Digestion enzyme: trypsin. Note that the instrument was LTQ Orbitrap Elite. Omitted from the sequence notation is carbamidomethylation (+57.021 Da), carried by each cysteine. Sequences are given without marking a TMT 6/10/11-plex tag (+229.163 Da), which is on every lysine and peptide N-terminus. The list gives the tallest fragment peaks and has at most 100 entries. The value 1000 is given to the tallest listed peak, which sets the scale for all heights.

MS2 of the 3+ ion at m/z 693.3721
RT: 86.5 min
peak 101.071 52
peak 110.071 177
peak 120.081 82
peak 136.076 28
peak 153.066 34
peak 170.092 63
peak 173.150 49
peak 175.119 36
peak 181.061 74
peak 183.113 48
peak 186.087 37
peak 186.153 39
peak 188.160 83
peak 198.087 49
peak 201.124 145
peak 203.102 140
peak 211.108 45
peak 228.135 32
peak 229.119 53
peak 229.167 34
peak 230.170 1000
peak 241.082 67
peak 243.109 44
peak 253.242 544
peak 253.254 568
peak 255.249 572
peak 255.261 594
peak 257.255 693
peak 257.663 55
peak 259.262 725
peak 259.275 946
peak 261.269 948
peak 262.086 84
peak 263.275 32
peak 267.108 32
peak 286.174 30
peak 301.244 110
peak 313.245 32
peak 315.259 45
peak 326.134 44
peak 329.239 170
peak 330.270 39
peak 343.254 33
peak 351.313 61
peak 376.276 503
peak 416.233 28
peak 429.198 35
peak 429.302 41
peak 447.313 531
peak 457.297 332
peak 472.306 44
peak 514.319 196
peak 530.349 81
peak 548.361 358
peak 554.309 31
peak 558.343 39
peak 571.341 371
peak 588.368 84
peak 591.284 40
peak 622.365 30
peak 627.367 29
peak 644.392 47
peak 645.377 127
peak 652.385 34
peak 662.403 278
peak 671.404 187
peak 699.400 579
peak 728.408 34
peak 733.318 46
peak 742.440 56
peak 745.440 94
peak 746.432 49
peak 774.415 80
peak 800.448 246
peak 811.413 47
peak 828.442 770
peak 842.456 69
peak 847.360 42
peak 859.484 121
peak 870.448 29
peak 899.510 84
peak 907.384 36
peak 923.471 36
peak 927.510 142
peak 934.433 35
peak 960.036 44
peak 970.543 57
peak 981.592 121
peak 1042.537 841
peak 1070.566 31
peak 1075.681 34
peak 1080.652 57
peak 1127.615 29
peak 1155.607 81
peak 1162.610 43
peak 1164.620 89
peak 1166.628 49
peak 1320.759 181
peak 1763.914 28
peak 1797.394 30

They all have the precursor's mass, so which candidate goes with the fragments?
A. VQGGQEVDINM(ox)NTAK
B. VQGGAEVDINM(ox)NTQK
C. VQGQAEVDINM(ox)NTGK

Answer: A
For the b and y ions, the match counts are 13 for A, 6 for B and 6 for C.

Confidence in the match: confident, 99%
Labelled peaks: y1 376.276, y2 447.313, y3 548.361, y4 662.403, y13++ 811.413, b1 329.239, b2 457.297, b3 514.319, b4 571.341, b5 699.400, b6 828.442, b7 927.510, b8 1042.537, y3-H2O 530.349, y4-H2O 644.392, y4-NH3 645.377, y5-CH4SO 745.440, y6-CH4SO 859.484, b4-NH3 554.309, a1 301.244, a2 429.302, a5 671.404, a6 800.448, a7 899.510, int QGG 243.109, imm Q 101.071, whole tag 230.170